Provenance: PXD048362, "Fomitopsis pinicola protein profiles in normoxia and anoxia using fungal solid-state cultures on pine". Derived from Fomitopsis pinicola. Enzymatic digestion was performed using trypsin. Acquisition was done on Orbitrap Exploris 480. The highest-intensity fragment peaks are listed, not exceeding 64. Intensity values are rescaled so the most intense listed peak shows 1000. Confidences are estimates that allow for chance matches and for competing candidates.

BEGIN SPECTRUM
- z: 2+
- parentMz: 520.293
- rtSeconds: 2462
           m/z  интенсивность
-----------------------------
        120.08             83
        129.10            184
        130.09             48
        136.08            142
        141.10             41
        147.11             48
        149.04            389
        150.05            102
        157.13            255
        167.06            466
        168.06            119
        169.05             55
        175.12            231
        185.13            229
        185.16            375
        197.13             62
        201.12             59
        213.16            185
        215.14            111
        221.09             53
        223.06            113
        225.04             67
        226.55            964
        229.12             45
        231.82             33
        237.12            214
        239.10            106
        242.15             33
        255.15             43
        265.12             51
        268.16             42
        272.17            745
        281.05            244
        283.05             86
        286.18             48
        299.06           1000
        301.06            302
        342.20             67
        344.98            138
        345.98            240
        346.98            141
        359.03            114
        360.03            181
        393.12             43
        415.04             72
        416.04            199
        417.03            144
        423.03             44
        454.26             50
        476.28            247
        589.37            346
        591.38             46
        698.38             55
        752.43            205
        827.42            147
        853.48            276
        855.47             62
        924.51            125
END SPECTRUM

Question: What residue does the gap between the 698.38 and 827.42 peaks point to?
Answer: The gap is 129.04, which matches glutamate (E), residue mass 129.04.

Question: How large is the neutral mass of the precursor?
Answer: 1038.571 Da, the result of (m/z minus 1.00728) times 2.

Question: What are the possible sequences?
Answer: LVELTPDPR, probability 95%

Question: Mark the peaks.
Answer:
  272.17 y2
  185.16 a2
  175.12 y1
  213.16 b2
  827.42 y7
  342.20 b3
  698.38 y6
  255.15 y2-NH3
Likely interfering peptide: LATYITTVR (2+), giving b2 185.13, b3 286.18, y4 476.28, y5 589.37, y6 752.43, y7 853.48, y8 924.51